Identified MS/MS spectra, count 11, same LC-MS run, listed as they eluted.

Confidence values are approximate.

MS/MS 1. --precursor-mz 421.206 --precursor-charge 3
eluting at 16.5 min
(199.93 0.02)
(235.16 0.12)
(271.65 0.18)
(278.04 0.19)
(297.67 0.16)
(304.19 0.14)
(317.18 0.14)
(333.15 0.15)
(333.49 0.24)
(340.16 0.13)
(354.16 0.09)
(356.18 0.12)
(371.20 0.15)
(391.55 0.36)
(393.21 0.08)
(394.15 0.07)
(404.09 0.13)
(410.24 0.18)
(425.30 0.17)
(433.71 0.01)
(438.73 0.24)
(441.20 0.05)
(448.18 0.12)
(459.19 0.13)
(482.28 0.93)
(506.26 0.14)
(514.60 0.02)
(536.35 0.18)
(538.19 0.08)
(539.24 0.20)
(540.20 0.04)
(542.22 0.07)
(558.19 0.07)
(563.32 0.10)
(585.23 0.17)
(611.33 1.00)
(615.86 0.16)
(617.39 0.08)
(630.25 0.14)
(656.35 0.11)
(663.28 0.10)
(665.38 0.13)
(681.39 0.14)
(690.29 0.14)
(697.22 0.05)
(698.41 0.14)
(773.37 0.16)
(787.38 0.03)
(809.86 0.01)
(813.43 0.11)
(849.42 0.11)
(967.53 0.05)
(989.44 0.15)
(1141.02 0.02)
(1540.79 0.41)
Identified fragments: y4 (482.28), b4 (538.19), y5 (611.33), y8 (967.53)
Peptide: M(+15.99)M(+15.99)KDLEGLHR
Confidence: high

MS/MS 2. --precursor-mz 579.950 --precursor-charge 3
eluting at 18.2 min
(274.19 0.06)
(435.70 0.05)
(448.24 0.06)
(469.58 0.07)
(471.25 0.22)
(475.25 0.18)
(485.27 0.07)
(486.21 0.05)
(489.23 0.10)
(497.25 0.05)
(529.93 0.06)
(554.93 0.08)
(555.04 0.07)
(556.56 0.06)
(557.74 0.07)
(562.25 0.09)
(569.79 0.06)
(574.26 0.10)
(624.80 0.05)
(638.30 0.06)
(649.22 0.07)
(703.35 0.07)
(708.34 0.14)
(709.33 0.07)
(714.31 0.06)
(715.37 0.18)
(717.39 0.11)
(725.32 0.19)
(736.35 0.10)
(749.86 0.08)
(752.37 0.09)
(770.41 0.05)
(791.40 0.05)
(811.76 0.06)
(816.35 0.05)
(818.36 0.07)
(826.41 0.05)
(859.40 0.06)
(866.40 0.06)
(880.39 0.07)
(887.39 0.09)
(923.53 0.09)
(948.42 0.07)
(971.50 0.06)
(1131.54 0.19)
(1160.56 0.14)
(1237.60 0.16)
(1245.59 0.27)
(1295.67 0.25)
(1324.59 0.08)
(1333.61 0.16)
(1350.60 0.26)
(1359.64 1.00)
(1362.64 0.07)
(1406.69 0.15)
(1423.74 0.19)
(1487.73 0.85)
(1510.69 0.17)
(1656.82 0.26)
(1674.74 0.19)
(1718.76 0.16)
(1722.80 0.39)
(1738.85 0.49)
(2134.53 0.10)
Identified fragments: b7 (791.40), y6-NH3 (816.35), b10 (1131.54), y10 (1245.59), y11 (1359.64), y12-CH4SO (1423.74), y12 (1487.73)
Peptide: SYKNNALNPEEM(+15.99)RR
Confidence: high

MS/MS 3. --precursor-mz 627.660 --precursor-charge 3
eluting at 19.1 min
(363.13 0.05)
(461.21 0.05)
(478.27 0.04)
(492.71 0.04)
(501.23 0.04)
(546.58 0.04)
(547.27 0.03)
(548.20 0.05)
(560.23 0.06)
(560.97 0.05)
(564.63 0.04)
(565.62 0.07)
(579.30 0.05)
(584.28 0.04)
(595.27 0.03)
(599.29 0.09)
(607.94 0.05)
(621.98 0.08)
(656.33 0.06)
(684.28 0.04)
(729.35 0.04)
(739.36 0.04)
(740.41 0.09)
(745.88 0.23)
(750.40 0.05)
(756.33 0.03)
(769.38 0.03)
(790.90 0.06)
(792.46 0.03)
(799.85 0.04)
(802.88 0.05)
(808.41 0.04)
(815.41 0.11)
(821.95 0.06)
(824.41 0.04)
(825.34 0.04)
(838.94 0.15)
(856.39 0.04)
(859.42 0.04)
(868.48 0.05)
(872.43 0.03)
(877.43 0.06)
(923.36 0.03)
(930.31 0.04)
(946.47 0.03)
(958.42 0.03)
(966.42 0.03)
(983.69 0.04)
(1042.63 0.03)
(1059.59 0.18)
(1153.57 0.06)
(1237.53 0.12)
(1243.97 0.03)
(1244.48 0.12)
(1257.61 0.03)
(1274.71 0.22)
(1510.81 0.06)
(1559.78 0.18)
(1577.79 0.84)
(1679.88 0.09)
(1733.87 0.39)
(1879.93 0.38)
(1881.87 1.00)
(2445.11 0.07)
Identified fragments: p-NH3+++ (621.98), y13++ (745.88), b15-H2O++ (815.41), b15++ (824.41), y15++ (838.94), b16-NH3++ (859.42), y9 (1059.59), y11 (1274.71), y14-H2O (1559.78), y14 (1577.79), y16 (1733.87)
Peptide: FGVSSESKPEEVKKDSK
Confidence: high

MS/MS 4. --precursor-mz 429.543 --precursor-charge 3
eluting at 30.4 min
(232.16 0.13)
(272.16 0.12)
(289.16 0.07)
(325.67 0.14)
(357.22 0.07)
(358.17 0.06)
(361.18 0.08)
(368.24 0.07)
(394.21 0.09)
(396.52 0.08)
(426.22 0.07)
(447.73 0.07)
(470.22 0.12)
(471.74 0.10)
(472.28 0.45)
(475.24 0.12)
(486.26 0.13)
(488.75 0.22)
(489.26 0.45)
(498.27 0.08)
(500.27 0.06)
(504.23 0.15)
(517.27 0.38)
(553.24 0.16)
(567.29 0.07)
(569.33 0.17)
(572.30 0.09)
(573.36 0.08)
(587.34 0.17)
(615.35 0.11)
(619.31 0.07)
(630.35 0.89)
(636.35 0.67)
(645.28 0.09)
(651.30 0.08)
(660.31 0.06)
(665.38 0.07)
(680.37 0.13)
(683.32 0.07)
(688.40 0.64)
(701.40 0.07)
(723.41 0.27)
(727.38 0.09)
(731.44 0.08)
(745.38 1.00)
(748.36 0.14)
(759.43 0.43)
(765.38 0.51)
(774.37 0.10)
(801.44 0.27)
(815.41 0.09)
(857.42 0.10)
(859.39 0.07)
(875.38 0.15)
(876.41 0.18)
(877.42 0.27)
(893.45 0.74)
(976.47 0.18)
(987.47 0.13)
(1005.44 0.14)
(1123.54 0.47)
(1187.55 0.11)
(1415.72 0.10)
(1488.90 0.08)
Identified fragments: y3 (361.18), b4-H2O (504.23), y5-NH3 (619.31), y5 (636.35), y6-NH3 (748.36), y6 (765.38), y7-NH3 (876.41), y7 (893.45), y9 (1187.55)
Peptide: VFM(+15.99)QEFKEGR
Confidence: very high

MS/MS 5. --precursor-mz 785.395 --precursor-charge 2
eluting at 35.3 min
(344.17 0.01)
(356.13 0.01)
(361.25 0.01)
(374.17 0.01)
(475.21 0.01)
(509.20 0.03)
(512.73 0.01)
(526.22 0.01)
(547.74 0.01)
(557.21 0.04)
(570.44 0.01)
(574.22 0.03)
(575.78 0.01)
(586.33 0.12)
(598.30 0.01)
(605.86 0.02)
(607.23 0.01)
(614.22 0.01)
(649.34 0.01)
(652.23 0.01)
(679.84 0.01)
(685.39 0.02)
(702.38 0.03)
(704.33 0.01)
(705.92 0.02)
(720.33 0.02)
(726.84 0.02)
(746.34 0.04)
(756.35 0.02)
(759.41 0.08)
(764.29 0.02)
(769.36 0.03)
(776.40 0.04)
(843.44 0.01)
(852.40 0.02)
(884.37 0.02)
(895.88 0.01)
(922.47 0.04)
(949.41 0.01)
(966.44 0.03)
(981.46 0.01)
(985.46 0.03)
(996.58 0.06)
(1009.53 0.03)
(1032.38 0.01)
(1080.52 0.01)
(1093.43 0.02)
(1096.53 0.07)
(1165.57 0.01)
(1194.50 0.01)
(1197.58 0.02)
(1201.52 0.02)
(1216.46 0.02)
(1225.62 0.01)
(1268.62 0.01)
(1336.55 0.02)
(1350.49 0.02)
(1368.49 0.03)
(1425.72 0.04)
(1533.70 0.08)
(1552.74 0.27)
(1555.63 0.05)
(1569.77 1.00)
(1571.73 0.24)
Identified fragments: b6 (574.22), y5 (586.33), y6 (685.39), p-H2O++ (776.40), b10-H2O (966.44), y9 (996.58), y13 (1425.72), p (1569.77)
Peptide: GSEGENPLTVPGREK
Confidence: high

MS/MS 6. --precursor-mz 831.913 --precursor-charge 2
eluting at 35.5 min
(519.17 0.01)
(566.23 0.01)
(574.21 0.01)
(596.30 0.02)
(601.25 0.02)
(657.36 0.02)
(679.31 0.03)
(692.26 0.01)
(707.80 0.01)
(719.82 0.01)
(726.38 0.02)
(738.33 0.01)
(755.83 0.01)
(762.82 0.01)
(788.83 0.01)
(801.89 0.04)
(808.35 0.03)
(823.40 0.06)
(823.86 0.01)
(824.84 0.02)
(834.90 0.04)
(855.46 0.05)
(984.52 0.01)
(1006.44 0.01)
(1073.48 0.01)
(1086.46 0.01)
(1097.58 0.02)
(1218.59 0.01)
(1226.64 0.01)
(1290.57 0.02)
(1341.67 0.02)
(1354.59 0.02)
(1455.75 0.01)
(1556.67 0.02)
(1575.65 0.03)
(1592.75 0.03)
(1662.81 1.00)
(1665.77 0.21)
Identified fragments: b5 (566.23), y6 (657.36), b6 (679.31), b7 (808.35), p-NH3++ (823.40), y8 (855.46), y9 (984.52), y10 (1097.58), y11 (1226.64), p (1662.81)
Peptide: AHNNELEPTPGNTLR
Confidence: high

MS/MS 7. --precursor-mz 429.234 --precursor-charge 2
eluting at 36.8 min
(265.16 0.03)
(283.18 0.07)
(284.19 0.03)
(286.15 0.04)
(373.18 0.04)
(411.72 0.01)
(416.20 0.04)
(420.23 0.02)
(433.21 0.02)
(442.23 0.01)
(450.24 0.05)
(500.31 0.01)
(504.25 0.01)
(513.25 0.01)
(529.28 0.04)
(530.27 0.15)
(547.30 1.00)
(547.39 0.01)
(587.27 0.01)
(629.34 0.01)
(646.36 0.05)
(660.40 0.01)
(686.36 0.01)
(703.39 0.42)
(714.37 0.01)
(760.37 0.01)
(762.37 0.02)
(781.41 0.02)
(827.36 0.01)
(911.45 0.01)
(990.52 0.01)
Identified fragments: y2-NH3 (286.15), int PFQ (373.18), p-H2O++ (420.23), y3-NH3 (433.21), y3 (450.24), y4-H2O (529.28), y4-NH3 (530.27), y4 (547.30), y5-NH3 (629.34), y5 (646.36), y6-NH3 (686.36), y6 (703.39)
Peptide: GPGVPFQR
Confidence: very high

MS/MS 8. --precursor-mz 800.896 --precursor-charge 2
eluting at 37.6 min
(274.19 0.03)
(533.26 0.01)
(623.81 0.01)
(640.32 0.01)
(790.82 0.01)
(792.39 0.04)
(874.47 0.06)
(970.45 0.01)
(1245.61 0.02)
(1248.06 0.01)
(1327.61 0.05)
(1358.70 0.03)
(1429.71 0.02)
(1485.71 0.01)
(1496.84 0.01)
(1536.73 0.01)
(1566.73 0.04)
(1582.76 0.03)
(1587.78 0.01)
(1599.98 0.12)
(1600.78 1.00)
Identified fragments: y2 (274.19), p-NH3++ (792.39), y7 (874.47), b9 (970.45), y10 (1245.61), b12 (1327.61), y11 (1358.70), y12 (1429.71), p (1600.78)
Peptide: NGALDQQKDELDVR
Confidence: high

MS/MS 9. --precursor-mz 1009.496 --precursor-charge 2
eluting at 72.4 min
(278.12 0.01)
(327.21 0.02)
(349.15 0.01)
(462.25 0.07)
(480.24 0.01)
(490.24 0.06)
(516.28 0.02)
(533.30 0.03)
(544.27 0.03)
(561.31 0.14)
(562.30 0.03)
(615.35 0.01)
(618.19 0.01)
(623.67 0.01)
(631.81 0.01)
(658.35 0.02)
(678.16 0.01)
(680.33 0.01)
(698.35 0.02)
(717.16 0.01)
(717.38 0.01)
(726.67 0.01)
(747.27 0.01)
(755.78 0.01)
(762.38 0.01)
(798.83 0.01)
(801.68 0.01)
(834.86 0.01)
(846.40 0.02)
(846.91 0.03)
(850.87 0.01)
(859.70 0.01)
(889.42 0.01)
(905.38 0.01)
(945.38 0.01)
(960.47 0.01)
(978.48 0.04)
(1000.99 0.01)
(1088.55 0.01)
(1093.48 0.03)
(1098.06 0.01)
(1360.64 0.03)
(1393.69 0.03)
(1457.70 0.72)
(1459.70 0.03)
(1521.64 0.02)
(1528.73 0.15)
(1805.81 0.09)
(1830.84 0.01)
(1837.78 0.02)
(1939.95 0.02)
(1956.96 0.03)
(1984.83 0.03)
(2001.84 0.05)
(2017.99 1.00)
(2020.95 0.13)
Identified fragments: b3 (327.21), int NYA (349.15), a5 (533.30), b5-NH3 (544.27), b5 (561.31), y5 (615.35), b6 (658.35), b7-NH3 (698.35), y6 (762.38), y15++ (846.40), y15++ 13C (846.91), y8-H2O (960.47), y8 (978.48), p-NH3++ (1000.99), y9 (1093.48), y12 (1360.64), y13 (1457.70), y14 (1528.73), y16 (1805.81), p (2017.99)
Peptide: VLNYAPGPLDTDM(+15.99)QQLAR
Confidence: high

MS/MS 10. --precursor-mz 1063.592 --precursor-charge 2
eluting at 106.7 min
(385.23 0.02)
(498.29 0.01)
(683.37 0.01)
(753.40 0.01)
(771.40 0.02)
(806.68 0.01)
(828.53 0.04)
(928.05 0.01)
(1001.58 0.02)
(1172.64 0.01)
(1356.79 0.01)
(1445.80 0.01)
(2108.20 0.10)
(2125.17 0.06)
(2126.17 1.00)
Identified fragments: b5 (498.29), b7 (683.37), y7 (828.53), y18++ (928.05), y13 (1356.79), p (2126.17)
Peptide: AAELIANSLATAGDGLIELRK
Confidence: high

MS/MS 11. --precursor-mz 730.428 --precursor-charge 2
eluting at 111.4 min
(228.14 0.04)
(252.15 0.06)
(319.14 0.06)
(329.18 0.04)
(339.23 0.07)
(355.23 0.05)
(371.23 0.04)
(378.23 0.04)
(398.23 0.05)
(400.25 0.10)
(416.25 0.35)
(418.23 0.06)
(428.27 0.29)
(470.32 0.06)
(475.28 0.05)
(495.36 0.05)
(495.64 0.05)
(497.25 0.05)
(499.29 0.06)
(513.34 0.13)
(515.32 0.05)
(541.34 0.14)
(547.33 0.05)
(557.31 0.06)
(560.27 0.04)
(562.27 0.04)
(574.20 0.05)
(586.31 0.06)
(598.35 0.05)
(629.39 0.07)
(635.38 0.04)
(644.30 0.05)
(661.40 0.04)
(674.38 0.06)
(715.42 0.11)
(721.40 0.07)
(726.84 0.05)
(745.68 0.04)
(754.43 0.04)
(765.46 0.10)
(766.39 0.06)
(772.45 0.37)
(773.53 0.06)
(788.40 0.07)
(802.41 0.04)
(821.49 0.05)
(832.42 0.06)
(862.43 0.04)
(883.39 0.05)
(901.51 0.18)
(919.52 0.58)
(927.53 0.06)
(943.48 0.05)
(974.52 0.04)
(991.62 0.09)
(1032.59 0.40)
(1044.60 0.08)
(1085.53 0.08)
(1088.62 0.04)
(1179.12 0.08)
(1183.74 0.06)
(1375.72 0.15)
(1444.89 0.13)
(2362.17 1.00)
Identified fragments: b3 (228.14), int GSLL (371.23), y4-H2O (398.23), y4 (416.25), y5 (515.32), b6 (541.34), y7 (715.42), y8-H2O (754.43), y8 (772.45), y9-H2O (901.51), y9 (919.52), b10-H2O (927.53), y10 (1032.59), b11 (1044.60)
Peptide: LGGSLLFGSLVPTAK
Confidence: very high

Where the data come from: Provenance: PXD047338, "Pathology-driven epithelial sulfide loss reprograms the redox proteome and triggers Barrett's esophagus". The sample analysed here came from Homo sapiens. Biopsies lysed in HEN buffer with NBF-Cl; persulfidated proteins enriched (dimedone-based switch) or total proteome after methanol/chloroform precipitation; trypsin digestion, HLB desalting; nanoLC C18 gradient, timsTOF Pro 2 PASEF DDA; PEAKS Online. Protein cleavage by trypsin. Instrument for these spectra: timsTOF Pro 2.